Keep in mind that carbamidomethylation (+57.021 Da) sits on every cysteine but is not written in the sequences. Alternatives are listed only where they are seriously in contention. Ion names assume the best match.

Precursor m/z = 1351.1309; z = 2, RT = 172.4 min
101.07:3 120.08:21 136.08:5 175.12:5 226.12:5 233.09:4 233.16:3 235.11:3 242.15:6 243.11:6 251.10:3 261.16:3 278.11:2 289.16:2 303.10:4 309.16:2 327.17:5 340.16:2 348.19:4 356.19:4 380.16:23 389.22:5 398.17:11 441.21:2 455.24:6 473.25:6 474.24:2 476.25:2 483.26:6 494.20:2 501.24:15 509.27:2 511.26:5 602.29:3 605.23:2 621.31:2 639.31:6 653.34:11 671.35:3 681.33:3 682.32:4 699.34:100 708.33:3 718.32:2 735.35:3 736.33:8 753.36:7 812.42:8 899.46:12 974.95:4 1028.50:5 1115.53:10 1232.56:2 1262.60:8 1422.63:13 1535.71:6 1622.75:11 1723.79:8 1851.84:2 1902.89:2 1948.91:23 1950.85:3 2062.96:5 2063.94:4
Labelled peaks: 175.12: y1+ +R; 289.16: y2+ +N; 501.24: y4+ +PS[Formyl]; 602.29: y5+ +T; 699.34: y6+ +P; 812.42: y7+ +I; 899.46: y8+ +S; 1028.50: y9+ +E; 1115.53: y10+ +S; 1262.60: y11+ +F; 1422.63: y12+ +C; 1535.71: y13+ +L; 1622.75: y14+ +S; 1723.79: y15+ +T; 1851.84: y16+ +Q; 1948.91: y17+ +P; 974.95: y17++; 2062.96: y18+ +N; 251.10: b2+ +YS; 398.17: b3+ +F; 511.26: b4+ +L; 639.31: b5+ +Q; 753.36: b6+ +N; 681.33: y6-H2O+; 682.32: y6-NH3+; 233.09: b2-H2O+; 380.16: b3-H2O+; 621.31: b5-H2O+; 735.35: b6-H2O+; 736.33: b6-NH3+; 483.26: a4+; 226.12: int. PQ; 233.16: int. FL-CO; 235.11: int. SF; 242.15: int. LQ; 243.11: int. QN; 261.16: int. FL; 309.16: int. PQT-H2O; 327.17: int. PQT; 340.16: int. QNP; 348.19: int. SFL; 356.19: int. LQN; 389.22: int. FLQ; 441.21: int. NPQT; 476.25: int. SFLQ; 101.07: Q immonium; 120.08: F immonium; 136.08: Y immonium
Likeliest peptide: YSFLQNPQTSLCFSESIPTPS[Formyl]NR
ID confidence: toss-up, 50%
Next best: YSFLQNPQTSLCFSESIPT[Formyl]PSNR, toss-up, 40%

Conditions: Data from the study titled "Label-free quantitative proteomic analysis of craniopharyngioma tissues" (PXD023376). The sample originates from Homo sapiens. Frozen tumor tissue digested with trypsin; label-free nanoLC-MS/MS on Ultimate 3000 RSLC with EASY-Spray C18 50 cm column coupled to Q Exactive Plus, data-dependent top-15 HCD acquisition. Recorded for this sample: material: tumor tissue; clinical group: adamantinomatous craniopharyngioma. The protein sample was treated with trypsin for digestion. Setup: Q Exactive Plus, HCD.